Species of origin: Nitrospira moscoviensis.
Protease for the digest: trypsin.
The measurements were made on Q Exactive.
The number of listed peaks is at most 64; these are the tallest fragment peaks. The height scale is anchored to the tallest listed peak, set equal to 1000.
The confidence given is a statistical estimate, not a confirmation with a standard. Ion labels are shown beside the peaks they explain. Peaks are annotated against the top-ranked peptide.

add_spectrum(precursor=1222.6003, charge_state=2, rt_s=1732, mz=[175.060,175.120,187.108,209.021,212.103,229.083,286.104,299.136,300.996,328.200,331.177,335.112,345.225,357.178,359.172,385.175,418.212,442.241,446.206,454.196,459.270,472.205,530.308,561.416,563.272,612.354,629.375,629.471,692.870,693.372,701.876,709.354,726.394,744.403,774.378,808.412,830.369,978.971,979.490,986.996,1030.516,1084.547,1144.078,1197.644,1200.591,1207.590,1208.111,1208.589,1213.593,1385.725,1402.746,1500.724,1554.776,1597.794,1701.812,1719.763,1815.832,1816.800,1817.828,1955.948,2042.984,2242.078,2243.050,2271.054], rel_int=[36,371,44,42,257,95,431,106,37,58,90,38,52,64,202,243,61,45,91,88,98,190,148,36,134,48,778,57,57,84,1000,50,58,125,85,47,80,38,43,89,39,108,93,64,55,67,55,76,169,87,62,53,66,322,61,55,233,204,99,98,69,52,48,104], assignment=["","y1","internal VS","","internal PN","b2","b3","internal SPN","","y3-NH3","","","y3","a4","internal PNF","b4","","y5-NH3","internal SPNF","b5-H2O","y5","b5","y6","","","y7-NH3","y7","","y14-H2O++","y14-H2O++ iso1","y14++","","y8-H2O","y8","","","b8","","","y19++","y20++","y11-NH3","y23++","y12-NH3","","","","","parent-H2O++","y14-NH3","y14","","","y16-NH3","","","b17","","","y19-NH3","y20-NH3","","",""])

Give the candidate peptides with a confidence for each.
[+27.9949]-EAGVSPNFPDTSLSNRDVAGGGLR (probable)

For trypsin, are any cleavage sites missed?
The missed-cleavage count is 1, with no cut after R16.